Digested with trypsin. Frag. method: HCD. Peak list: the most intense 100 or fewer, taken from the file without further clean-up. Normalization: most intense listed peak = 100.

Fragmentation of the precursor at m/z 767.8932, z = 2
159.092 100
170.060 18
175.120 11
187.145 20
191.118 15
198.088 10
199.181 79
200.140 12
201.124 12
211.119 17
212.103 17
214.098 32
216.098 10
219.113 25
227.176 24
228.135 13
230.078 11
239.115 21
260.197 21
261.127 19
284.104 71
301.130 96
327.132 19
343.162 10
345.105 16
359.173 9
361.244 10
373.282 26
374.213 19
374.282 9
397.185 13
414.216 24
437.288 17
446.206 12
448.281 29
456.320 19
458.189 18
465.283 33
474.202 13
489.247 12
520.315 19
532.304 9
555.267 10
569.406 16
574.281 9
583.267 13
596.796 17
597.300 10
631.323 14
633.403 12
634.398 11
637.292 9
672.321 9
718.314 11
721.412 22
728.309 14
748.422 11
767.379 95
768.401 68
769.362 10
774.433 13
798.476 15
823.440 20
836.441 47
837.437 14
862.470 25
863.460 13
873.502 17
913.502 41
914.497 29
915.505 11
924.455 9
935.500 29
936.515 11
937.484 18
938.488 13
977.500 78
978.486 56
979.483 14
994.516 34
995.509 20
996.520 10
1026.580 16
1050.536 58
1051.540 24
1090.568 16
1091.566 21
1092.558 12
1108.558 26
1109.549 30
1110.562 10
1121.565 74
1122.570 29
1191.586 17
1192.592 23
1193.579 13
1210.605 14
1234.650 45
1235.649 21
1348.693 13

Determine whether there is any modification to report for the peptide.
No, nothing to report.

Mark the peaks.
361.24 y3
448.28 y4
721.41 y7
836.44 y8
935.50 y9
1050.54 y10
1121.57 y11
1234.65 y12
1348.69 y13
301.13 b2
414.22 b3
284.10 b2-NH3
397.19 b3-NH3
159.09 Imm-W
1051.54 y10 isotope
1122.57 y11 isotope
1235.65 y12 isotope

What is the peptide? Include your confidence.
WNLADVDSSVSLTK (prob. 98%)

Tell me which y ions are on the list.
y3, y4, y7, y8, y9, y10, y11, y12 and y13.

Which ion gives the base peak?
At m/z 159.092: Imm-W, corresponding to the immonium ion of tryptophan.

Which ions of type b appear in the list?
b2 and b3.

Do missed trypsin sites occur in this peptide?
There are none.